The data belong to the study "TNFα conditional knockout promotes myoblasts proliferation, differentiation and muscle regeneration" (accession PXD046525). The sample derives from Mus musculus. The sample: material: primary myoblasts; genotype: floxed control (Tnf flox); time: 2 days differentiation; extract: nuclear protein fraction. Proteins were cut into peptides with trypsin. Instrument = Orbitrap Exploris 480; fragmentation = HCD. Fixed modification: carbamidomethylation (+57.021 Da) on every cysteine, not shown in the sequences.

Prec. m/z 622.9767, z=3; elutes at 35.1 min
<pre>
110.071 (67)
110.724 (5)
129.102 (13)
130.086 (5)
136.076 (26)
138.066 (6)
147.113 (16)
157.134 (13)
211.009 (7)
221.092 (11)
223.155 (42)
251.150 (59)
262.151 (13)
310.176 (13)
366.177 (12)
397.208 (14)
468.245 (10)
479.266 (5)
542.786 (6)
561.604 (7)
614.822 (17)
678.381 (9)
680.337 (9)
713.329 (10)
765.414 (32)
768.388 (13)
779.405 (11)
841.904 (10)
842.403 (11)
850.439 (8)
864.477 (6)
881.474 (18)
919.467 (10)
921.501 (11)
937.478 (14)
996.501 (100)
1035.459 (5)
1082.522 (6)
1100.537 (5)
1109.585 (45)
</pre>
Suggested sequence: AISAVHSLLCSHDVDSR
Match confidence: 0.60
Lower-ranked matches: SVVNMEWDKIWAFNK (0.10); another sequence or form (0.30)
Fragment ions for the leading candidate:
y2+: 262.151
y12++: 713.329
y15++: 841.904
y15+++: 561.604
a2+: 157.134
H immonium: 110.071
y15++ M+1: 842.403
Likely also present: HLDLSNVASYK, 2+, precursor 623.82. Ions: y1+ 147.113, b2+ 251.150, y2+ 310.176, b3+ 366.177, y3+ 397.208, y4+ 468.245, b6+ 680.337, y7+ 768.388, b7+ 779.405, b8+ 850.439, y8+ 881.474, b9+ 937.478, y9+ 996.501, b10+ 1100.537, y10+ 1109.585